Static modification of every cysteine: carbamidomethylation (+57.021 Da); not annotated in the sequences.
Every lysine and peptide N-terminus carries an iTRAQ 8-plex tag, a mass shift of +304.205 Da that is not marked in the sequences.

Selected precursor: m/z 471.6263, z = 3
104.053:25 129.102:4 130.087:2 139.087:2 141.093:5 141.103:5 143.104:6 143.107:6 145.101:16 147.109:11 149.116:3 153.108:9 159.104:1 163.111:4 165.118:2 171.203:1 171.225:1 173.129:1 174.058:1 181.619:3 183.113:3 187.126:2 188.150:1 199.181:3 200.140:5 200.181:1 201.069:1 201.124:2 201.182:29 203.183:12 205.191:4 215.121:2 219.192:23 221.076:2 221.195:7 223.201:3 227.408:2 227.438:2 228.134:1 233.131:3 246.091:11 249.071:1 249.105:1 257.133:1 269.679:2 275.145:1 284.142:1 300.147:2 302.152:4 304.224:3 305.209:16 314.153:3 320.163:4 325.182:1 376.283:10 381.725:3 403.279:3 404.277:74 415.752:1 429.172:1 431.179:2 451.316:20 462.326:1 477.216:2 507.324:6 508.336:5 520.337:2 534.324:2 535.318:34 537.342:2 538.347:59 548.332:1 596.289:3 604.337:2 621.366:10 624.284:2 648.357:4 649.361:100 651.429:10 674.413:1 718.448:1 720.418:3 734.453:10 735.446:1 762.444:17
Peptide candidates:
#1 VMNLISK	confident, 98%
Formula: C49[13C]14H113N15[15N]2O16S
Measured neutral mass: 1411.857 Da
Residues the ladder does not order: none
Peaks accounted for: immonium M 104.053 | internal-IS-CO 173.129 | internal-IS-H2O 183.113 | internal-NL-CO 200.140 | internal-IS 201.124 | internal-NL 228.134 | internal-MN 246.091 | y2^2 269.679 | whole tag 305.209 | a1 376.283 | b1 404.277 | y1 451.316 | a2 507.324 | y2-H2O 520.337 | b2 535.318 | y2 538.347 | a3 621.366 | b3 649.361 | y3 651.429 | a4 734.453 | b4 762.444

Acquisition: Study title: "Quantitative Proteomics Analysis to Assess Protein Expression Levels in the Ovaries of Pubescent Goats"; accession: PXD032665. Taxonomy: Capra hircus. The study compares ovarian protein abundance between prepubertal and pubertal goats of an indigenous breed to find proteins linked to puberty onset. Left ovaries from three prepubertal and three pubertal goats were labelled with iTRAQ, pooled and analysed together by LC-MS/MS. Sample conditions: strain: Anhui white goat; material: ovary; itraq mix: prepubertal and pubertal ovaries. Protease for the digest: trypsin. Source instrument: Q Exactive HF.